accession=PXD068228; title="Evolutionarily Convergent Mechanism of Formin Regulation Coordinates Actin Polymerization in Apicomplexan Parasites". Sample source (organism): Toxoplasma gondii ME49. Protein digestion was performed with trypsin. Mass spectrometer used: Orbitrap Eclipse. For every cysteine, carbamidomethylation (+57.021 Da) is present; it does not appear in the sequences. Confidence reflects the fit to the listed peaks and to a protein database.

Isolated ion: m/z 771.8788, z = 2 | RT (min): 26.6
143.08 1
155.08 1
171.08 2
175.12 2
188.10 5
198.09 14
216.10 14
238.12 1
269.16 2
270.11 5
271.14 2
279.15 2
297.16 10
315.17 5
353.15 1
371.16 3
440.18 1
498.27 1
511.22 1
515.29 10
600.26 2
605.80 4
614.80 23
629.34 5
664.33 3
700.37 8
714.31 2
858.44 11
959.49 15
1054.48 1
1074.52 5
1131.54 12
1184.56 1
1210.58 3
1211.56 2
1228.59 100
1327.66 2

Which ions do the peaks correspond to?
175.12 y(1) | 515.29 y(5) | 629.34 y(6) | 700.37 y(7) | 858.44 y(9) | 959.49 y(10) | 1074.52 y(11) | 1131.54 y(12) | 1228.59 y(13) | 614.80 y(13)++ | 1327.66 y(14) | 664.33 y(14)++ | 216.10 b(2) | 315.17 b(3) | 498.27 y(5)-NH3 | 1210.58 y(13)-H2O | 1211.56 y(13)-NH3 | 605.80 y(13)-H2O++ | 198.09 b(2)-H2O | 297.16 b(3)-H2O | 188.10 a(2) | 143.08 int. AA | 155.08 int. PG | 270.11 int. PGD | 371.16 int. PGDT

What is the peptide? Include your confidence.
NTVPGDTSAANPSGVR
Probability correct: 0.99

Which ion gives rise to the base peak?
Ion y(13) is the peak at m/z 1228.59: the last 13 residues (PGDTSAANPSGVR), charge 1+.